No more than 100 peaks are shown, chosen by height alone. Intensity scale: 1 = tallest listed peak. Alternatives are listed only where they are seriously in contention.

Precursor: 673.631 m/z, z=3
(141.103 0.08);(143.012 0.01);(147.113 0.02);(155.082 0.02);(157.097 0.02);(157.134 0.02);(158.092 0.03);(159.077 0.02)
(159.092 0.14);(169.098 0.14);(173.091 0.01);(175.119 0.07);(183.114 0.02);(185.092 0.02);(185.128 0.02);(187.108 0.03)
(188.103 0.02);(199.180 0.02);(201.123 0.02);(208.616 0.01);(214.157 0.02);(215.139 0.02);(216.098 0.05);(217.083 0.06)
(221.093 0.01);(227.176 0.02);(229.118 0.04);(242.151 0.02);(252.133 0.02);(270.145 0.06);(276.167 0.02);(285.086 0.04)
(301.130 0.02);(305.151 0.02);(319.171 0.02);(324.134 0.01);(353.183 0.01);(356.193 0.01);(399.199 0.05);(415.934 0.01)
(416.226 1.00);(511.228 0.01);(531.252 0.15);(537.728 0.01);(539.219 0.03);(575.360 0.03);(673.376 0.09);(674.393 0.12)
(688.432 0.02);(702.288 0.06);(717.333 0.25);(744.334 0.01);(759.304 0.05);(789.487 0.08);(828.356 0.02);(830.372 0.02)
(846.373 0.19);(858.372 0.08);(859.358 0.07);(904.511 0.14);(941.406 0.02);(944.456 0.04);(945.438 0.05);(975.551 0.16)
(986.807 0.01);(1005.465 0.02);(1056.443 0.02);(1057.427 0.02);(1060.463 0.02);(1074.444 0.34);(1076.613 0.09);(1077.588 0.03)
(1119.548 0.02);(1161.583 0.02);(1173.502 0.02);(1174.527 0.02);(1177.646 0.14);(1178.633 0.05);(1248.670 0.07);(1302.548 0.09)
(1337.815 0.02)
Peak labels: 175.119 = y1 +R, 319.171 = y3 +SG, 416.226 = y4 +P, 208.616 = y4++, 531.252 = y5 +D, 717.333 = y6 +W, 846.373 = y7 +E, 945.438 = y8 +V, 1060.463 = y9 +D, 216.098 = b2 +NT, 539.219 = b5 +ADH, 702.288 = b6 +Y, 759.304 = b7 +G, 858.372 = b8 +V, 1074.444 = b10 +TD, 537.728 = b10++, 1173.502 = b11 +V, 1302.548 = b12 +E, 158.092 = y1-NH3, 399.199 = y4-NH3, 828.356 = y7-H2O, 941.406 = b9-H2O, 1056.443 = b10-H2O, 1057.427 = b10-NH3, 188.103 = a2, 511.228 = a5, 830.372 = a8, 155.082 = TA-H2O internal, 157.097 = GV internal, 173.091 = TA internal, 183.114 = VT-H2O internal, 185.092 = PS internal, 201.123 = VT internal, 217.083 = TD internal, 221.093 = YG internal, 229.118 = VE internal, 301.130 = HY internal, 159.092 = imm(W)
Matches:
#1 NTADHYGVTDVEWDPSGR, probability 0.99
Molecular formula: C86H123N25O32; Monoisotopic mass: 2017.8766 Da; Intensity explained: 62%; Cleavages seen: 13 of 17; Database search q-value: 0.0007; Protein's organism: Verticillium dahliae; Peptide ends: one end was not made by the enzyme; Stretches of unproven order: N1-T2, A3-H5, S16-G17

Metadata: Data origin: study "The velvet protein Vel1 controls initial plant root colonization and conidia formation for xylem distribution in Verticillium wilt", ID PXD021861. Origin (species): Verticillium dahliae JR2. The study characterises the four velvet proteins of the plant-pathogenic fungus Verticillium dahliae (Vel1, Vel2, Vel3, Vos1) in development, secondary metabolism and tomato infection. For the proteomics part, GFP-tagged velvet proteins were affinity-purified from vegetative mycelium with GFP-Trap beads and compared with free GFP and wild-type controls to find interaction partners. Sample conditions: strain: JR2; material: mycelium; medium: potato dextrose medium; time: 72 h growth; extract: GFP-Trap affinity pull-down. Cleaved with trypsin. Instrument for these spectra: Q Exactive HF. Fragment m/z values are singly charged equivalents where a charge could be assigned, and as recorded otherwise.